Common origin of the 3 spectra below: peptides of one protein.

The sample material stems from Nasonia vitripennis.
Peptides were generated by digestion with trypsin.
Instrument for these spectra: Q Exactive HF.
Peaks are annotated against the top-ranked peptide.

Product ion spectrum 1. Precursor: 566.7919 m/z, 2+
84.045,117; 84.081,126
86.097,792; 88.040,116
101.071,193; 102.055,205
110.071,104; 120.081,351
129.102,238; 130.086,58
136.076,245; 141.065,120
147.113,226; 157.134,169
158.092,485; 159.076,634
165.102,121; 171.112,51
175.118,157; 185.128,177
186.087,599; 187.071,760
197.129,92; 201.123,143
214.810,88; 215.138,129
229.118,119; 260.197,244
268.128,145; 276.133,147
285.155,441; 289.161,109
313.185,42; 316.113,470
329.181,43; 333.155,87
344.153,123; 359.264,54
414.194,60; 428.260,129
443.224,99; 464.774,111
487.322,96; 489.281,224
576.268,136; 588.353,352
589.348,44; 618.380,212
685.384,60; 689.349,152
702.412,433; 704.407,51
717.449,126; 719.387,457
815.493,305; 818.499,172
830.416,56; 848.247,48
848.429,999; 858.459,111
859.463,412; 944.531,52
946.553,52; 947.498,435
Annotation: 84.045 [E-H2O immonium], 86.097 [L/I immonium], 102.055 [E immonium], 158.092 [a2+], 175.118 [y1+], 186.087 [b2+], 268.128 [b3-NH3+], 285.155 [b3+], 414.194 [b4+], 489.281 [y4+], 588.353 [y5+], 719.387 [y6+], 830.416 [y7-H2O+], 848.429 [y7+], 947.498 [y8+]
Shortlist:
- NAVEMVSNIR: very strong

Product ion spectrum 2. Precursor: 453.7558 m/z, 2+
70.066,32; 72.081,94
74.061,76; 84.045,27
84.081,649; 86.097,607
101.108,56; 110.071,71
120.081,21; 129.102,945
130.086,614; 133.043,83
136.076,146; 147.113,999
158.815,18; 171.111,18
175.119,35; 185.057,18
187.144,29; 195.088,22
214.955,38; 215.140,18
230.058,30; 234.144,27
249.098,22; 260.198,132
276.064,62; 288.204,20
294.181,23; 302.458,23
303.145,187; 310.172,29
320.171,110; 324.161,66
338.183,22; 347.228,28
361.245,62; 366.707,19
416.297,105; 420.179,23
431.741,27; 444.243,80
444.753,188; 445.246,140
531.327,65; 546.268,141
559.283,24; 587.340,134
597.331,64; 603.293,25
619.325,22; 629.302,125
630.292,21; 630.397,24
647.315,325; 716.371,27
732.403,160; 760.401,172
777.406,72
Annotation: 70.066 [P immonium], 74.061 [T immonium], 84.045 [E-H2O immonium], 84.081 [K-NH3 immonium], 86.097 [L/I immonium], 101.108 [K immonium], 129.102 [y1-H2O+], 130.086 [y1-NH3+], 136.076 [Y immonium], 147.113 [y1+], 187.144 [int TL-CO], 215.140 [int TL], 260.198 [y2+], 303.145 [b2-NH3+], 320.171 [b2+], 324.161 [b5++], 361.245 [y3+], 444.753 [parent-H2O++], 445.246 [parent-NH3++], 546.268 [b4+], 587.340 [y5+], 629.302 [b5-H2O+], 630.292 [b5-NH3+], 647.315 [b5+], 732.403 [a6+], 760.401 [b6+]
Shortlist:
- YRPETLK: strong

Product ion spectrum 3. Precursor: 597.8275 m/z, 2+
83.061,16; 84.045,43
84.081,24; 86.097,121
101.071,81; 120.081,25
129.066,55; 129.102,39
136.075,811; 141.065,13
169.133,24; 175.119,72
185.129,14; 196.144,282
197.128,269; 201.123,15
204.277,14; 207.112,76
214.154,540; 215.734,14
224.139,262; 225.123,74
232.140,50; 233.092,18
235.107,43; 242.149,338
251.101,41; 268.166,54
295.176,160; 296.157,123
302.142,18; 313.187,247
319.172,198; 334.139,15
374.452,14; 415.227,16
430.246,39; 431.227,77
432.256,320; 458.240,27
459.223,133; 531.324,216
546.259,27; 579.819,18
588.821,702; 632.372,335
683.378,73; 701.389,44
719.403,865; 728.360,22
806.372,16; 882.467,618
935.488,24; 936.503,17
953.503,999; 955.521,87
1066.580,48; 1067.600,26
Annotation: 84.045 [Q-NH3 immonium], 86.097 [L/I immonium], 101.071 [a1+], 136.075 [Y immonium], 175.119 [y1+], 185.129 [int LA], 201.123 [int TV], 207.112 [int AY-CO], 214.154 [a2+], 224.139 [b2-H2O+], 225.123 [b2-NH3+], 232.140 [y2+], 233.092 [int YS-H2O], 235.107 [int AY], 242.149 [b2+], 251.101 [int YS], 295.176 [b3-H2O+], 296.157 [b3-NH3+], 302.142 [y3-NH3+], 313.187 [b3+], 319.172 [y3+], 415.227 [y4-NH3+], 432.256 [y4+], 458.240 [b4-H2O+], 459.223 [b4-NH3+], 531.324 [y5+], 546.259 [b5-NH3+], 588.821 [parent-H2O++], 632.372 [y6+], 701.389 [y7-H2O+], 719.403 [y7+], 882.467 [y8+], 935.488 [y9-H2O+], 953.503 [y9+], 1066.580 [y10+]
Shortlist:
- QLAYSTVISGR: very strong

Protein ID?
Neprilysin-2 (100115299, A0A7M7H5N6).

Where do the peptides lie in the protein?
QLAYSTVISGR (471-481), NAVEMVSNIR (519-528), YRPETLK (778-784).

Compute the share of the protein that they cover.
The peptides include 28 of the 830 residues of the protein (3%).